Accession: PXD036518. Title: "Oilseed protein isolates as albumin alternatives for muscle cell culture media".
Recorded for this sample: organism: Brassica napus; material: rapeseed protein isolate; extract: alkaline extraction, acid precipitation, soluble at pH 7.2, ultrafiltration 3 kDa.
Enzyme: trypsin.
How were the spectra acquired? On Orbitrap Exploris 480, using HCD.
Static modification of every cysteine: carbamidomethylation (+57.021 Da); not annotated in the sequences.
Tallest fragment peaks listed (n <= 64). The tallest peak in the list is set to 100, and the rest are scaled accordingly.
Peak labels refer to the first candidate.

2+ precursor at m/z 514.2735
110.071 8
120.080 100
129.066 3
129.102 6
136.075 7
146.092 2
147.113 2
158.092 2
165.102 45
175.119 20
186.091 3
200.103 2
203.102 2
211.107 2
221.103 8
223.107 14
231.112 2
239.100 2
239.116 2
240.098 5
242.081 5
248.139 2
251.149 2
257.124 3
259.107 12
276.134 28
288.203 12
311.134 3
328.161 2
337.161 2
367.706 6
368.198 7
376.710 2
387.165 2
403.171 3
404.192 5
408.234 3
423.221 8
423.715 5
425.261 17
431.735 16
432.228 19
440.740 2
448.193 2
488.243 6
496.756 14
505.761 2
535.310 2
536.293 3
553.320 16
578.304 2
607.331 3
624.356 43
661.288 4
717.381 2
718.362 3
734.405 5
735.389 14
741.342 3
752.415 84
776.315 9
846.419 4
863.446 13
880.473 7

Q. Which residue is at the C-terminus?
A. Arginine (R).

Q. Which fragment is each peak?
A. y1 at 175.119, y2 at 288.203, y3 at 425.261, y4 at 553.320, y5 at 624.356, y6 at 752.415, y6^2+ at 376.710, y7 at 880.473, y7^2+ at 440.740, b2 at 276.134, b3 at 404.192, y1-NH3 at 158.092, y3-NH3 at 408.234, y4-H2O at 535.310, y4-NH3 at 536.293, y5-NH3 at 607.331, y6-NH3 at 735.389, y6-NH3^2+ at 368.198, y7-NH3 at 863.446, y7-NH3^2+ at 432.228, b2-NH3 at 259.107, b3-NH3 at 387.165, a2 at 248.139, precursor-NH3^2+ at 505.761, internal-QA at 200.103, internal-HL at 251.149, internal-QQ at 257.124, internal-QQA at 328.161, internal-AQH at 337.161, imm H at 110.071, imm F at 120.080

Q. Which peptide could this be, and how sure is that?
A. FQQAQHLR
Conf.: 99%

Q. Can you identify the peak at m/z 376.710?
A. Peak m/z 376.710 -> y6^2+: the last 6 residues (QAQHLR), charge 2+.

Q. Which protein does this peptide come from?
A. Napin-2 (P01090, Brassica napus), residues 51 to 58; the same sequence is also encoded elsewhere (other genes: 17).

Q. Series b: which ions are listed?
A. b2 and b3.

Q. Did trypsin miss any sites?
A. The peptide contains none.